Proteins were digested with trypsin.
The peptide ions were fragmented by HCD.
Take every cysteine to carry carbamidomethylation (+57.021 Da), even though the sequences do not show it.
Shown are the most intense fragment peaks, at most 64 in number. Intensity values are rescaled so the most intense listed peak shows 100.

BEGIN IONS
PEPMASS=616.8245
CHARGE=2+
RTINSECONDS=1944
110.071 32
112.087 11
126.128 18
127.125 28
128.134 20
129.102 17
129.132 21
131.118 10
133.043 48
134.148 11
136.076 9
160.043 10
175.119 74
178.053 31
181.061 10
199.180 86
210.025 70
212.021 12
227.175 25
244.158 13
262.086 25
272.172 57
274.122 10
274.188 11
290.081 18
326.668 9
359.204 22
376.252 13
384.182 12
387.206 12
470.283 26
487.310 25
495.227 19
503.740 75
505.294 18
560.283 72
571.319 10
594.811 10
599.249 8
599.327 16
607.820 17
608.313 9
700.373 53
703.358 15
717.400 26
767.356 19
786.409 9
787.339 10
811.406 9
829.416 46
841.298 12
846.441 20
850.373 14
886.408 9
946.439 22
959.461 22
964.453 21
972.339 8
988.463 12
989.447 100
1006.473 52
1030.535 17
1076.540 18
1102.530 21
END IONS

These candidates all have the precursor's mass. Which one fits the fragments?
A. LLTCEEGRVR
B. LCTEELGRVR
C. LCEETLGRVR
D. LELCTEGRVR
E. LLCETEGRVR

It's E: LLCETEGRVR.

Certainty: 99%
Fragment ions:
175.119  y1
274.188  y2
487.310  y4
717.400  y6
359.204  y6^2+
846.441  y7
1006.473  y8
503.740  y8^2+
560.283  y9^2+
227.175  b2
387.206  b3
959.461  b8
470.283  y4-17
599.327  y5-17
700.373  y6-17
829.416  y7-17
988.463  y8-18
989.447  y8-17
495.227  y8-17^2+
1102.530  y9-17
199.180  a2
607.820  precursor-18^2+
608.313  precursor-17^2+
262.086  internal CE-28
274.122  internal LC
290.081  internal CE
112.087  imm R-17
133.043  imm C(cam)